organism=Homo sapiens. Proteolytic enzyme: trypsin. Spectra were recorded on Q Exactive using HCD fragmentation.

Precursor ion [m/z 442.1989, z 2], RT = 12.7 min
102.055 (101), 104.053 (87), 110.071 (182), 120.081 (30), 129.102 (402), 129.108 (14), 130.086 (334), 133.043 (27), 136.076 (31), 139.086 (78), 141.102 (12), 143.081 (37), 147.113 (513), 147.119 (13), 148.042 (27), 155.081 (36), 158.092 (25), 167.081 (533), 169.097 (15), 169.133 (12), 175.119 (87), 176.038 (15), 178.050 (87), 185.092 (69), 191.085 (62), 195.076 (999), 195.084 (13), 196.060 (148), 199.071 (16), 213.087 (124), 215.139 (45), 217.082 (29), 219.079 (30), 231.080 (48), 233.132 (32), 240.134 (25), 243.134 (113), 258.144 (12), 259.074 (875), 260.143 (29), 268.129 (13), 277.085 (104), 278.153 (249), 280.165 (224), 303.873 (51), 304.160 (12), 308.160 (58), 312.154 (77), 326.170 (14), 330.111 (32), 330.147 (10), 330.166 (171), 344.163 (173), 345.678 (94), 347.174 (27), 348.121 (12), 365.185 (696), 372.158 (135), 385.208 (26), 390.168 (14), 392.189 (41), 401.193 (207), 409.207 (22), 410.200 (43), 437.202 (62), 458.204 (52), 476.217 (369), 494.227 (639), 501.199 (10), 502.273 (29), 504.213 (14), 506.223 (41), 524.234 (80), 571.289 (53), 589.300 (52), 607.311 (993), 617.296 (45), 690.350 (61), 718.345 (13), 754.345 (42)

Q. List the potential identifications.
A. EM[+15.9949]IESMK, 0.99

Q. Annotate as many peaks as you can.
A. 607.311 y5 | 259.074 b2-H2O | 365.185 y3 | 494.227 y4 | 147.113 y1 | 129.102 y1-H2O | 476.217 y4-H2O | 130.086 y1-NH3 | 278.153 y2 | 330.166 int. IES | 372.158 b3-H2O | 213.087 b2-CH4SO | 243.134 int. IE | 277.085 b2 | 102.055 a1 | 104.053 immonium M | 312.154 int. IES-H2O | 191.085 int. SM-CO | 690.350 y6-CH4SO | 589.300 y5-H2O | 215.139 int. IE-CO | 410.200 prec-CH4SO^2 | 754.345 y6 | 330.111 int. ESM-H2O | 219.079 int. SM | 217.082 int. ES | 260.143 y2-H2O | 347.174 y3-H2O | 199.071 int. ES-H2O | 390.168 b3 | 326.170 b3-CH4SO | 348.121 int. ESM | 304.160 y5^2 | 501.199 b4-H2O

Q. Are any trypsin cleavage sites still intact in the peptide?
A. Zero.